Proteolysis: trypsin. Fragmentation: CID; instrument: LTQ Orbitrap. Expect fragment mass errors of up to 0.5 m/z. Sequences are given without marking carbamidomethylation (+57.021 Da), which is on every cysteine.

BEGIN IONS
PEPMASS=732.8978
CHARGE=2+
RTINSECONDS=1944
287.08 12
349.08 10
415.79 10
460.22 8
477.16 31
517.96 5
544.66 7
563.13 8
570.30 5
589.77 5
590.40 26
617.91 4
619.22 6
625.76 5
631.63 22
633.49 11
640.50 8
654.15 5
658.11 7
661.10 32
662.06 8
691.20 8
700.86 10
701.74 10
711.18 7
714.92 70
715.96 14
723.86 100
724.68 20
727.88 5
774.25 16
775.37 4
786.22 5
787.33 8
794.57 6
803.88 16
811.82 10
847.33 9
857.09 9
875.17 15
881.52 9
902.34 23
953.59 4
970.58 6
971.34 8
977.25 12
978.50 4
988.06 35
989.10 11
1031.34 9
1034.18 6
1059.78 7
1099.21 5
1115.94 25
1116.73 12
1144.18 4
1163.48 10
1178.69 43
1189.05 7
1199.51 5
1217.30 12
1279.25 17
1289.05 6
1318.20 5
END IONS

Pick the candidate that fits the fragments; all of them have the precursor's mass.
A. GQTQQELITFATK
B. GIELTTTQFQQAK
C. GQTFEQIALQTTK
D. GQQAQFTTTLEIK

Option C: GQTFEQIALQTTK.

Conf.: 90%
Peak labels: 723.86: precursor-18^2; 1178.69: y10; 988.06: b9; 661.10: y6; 477.16: y4; 902.34: y8; 774.25: y7; 875.17: b8; 1217.30: b11; 287.08: b3; 989.10: b9 M+1; 349.08: y3; 857.09: b8-18; 1031.34: y9; 691.20: b6; 563.13: b5; 662.06: y6 M+1; 787.33: b7-17; 971.34: b9-17; 589.77: y10^2; 1199.51: b11-18; 786.22: b7-18; 775.37: y7 M+1